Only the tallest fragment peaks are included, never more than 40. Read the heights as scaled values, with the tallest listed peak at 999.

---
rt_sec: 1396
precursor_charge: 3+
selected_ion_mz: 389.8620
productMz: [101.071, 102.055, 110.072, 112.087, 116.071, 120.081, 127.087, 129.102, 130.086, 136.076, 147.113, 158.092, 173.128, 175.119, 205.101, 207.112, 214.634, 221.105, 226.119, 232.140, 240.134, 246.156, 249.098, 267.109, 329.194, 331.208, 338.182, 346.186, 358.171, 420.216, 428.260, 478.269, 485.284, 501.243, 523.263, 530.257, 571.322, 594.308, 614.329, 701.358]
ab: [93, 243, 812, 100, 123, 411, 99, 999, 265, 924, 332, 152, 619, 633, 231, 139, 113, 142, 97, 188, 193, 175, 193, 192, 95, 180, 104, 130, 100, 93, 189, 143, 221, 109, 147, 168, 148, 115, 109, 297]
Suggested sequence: SLEHSEGPVGR, very strong
Mods: none; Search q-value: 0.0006; Protein: Solute carrier family 38 member 10 (SLC38A10, Q9HBR0); Protein positions: 802-812
Assigned peaks: 110.072 imm(H) | 175.119 y1 | 173.128 a2 | 701.358 y7 | 102.055 imm(E) | 485.284 y5 | 428.260 y4 | 232.140 y2 | 331.208 y3 | 158.092 y1-17 | 214.634 y4^2 | 614.329 y6 | 112.087 imm(R-17)

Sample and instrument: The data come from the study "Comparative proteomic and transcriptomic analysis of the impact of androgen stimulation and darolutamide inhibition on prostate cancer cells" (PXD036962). Species of origin: Homo sapiens. Recorded for this sample: strain: VCaP; material: prostate cancer cell line. For digestion, trypsin was used. The fragmentation method was HCD, and the measurements were made on Q Exactive Plus.